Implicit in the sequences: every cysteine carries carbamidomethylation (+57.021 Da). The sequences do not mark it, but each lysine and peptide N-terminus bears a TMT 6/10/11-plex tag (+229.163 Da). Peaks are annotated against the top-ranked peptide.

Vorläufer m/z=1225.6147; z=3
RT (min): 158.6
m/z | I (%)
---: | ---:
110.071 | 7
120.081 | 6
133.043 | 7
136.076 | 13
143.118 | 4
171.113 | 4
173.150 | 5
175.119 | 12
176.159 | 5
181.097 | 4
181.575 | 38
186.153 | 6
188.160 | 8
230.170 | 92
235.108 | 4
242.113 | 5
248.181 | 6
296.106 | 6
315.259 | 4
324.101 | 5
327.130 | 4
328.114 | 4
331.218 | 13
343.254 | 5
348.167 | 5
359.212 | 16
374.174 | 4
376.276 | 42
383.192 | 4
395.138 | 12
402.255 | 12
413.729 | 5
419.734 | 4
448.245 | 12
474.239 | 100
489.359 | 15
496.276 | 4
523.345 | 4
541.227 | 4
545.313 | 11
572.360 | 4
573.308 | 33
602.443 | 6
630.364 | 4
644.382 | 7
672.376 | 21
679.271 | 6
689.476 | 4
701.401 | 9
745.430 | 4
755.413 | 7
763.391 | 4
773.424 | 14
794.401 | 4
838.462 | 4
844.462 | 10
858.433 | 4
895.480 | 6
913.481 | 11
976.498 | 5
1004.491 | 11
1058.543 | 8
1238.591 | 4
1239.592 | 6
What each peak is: imm(C(cam)) (133.043); imm(Y) (136.076); internal LG-CO (143.118); internal LG (171.113); cleaved tag (230.170); internal YA (235.108); internal CY-CO (296.106); internal CY (324.101); a1 (331.218); b1 (359.212); internal LME (374.174); y1 (376.276); internal ACY (395.138); b2 (474.239); y2 (489.359); a3 (545.313); b3 (573.308); y3 (602.443); a4 (644.382); b4 (672.376); y4 (689.476); a5 (745.430); b5-H2O (755.413); b5 (773.424); b6 (844.462); a7 (976.498); b7 (1004.491); b9 (1238.591)
Peptide call: EDVVTACYALMELGIQECTRCEQSLLK
Chance of being right: 0.90
Mods: only the fixed ones; Theoretical neutral mass: 3673.8230 Da; Precursor mass error: -0.2 ppm; Explained intensity: 66%; Cleavages seen: 12 of 26; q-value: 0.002; Protein: Neurochondrin (Ncdn, Q9Z0E0); Organism: Mus musculus; Observed mass: 3673.822 Da

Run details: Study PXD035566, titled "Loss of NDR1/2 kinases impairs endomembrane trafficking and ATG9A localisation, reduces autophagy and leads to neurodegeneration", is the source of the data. The sample was sourced from Mus musculus. Hippocampus lysis, trypsin digestion, TMT 10-plex labelling, pooling, C18 cleanup, sequential TiO2/Fe-NTA phosphoenrichment (flow-through for total proteome), high-pH reversed-phase fractionation; DDA on Orbitrap Eclipse with HCD MS2 or SPS MS3. Conditions of this sample: strain: C57BL/6J background; material: hippocampus; time: postnatal day 20; extract: total proteome (phospho-enrichment flow-through), high-pH reversed-phase fraction; tmt mix: 5 control and 5 Ndr1/2 double knockout hippocampi; fraction: high-pH fraction 4. Digestion protease: trypsin. Instrument used: Orbitrap Eclipse. Fragmentation used: HCD.